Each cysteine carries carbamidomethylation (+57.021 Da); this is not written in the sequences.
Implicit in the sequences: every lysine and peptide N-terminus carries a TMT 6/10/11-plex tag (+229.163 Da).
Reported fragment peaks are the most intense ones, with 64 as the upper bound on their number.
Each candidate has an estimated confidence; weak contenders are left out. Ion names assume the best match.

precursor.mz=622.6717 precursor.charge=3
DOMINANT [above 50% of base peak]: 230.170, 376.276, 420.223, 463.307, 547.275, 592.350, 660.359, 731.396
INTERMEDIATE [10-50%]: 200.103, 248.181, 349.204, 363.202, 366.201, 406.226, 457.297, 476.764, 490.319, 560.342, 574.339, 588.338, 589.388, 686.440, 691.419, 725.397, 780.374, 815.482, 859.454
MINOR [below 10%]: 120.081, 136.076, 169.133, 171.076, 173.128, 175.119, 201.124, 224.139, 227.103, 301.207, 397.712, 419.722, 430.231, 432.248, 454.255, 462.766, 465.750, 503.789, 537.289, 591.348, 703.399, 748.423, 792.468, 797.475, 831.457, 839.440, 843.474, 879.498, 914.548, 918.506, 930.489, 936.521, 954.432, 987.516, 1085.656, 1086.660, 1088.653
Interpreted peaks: 376.276 is y1 +K | 463.307 is y2 +S | 592.350 is y3 +E | 691.419 is y4 +V | 792.468 is y5 +T | 879.498 is y6 +S | 936.521 is y7 +G | 301.207 is b1 +A | 432.248 is b2 +M | 547.275 is b3 +D | 660.359 is b4 +L | 731.396 is b5 +A | 859.454 is b6 +Q | 930.489 is b7 +A | 987.516 is b8 +G | 574.339 is y3-H2O | 918.506 is y7-H2O | 703.399 is a5 | 831.457 is a6 | 173.128 is int TV-CO | 200.103 is int AQ | 201.124 is int TV | 230.170 is cleaved tag
Match: AMDLAQAGSTVESK 99%
Modifications: only the fixed ones; Calculated monoisotopic mass: 1864.9970 Da; Precursor error: -2.0 ppm; Share of listed intensity explained: 52%; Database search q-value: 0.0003; Protein match: RRP12-like protein (RRP12, Q5JTH9); Observed mass: 1864.993 Da

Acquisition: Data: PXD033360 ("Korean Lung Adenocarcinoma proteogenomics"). The analysed material came from Homo sapiens. The proteins were cleaved with trypsin. Spectra were acquired by HCD fragmentation; the instrument was Q Exactive.